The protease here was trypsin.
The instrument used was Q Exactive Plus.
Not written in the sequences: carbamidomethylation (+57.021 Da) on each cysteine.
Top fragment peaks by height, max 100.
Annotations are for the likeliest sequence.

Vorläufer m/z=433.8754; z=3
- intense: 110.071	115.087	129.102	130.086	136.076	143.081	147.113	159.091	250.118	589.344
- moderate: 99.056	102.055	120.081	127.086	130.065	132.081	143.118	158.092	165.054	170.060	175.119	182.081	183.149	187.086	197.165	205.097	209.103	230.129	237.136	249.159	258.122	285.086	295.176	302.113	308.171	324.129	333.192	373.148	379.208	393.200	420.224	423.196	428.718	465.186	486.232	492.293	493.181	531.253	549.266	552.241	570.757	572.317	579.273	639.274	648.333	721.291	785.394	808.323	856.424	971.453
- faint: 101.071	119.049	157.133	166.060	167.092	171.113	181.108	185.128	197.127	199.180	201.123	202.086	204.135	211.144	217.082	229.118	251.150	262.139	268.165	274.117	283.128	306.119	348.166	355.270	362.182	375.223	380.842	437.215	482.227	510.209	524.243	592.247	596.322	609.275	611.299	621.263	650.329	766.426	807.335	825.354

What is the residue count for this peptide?
A total of 11 residues.

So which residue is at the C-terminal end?
It is lysine (K).

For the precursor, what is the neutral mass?
1298.604 Da, obtained as 3 × (m/z − 1.00728).

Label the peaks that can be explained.
147.113 = y1, 333.192 = y2, 420.224 = y3, 549.266 = y4, 648.333 = y5, 785.394 = y6, 393.200 = y6++, 856.424 = y7, 428.718 = y7++, 971.453 = y8, 486.232 = y8++, 579.273 = y9++, 143.081 = b2, 129.102 = y1-H2O, 130.086 = y1-NH3, 531.253 = y4-H2O, 570.757 = y9-NH3++, 115.087 = a2, 308.171 = internal AHV, 324.129 = internal DAH, 373.148 = internal AWD, 423.196 = internal DAHV, 437.215 = internal AHVE, 510.209 = internal WDAH, 102.055 = immonium E, 110.071 = immonium H, 159.091 = immonium W

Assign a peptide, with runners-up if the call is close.
- AAWDAHVESWK [99%]

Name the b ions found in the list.
b2.

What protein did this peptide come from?
SET domain-containing protein (PHATRDRAFT_42590, B7FNU8), residues 466 to 476.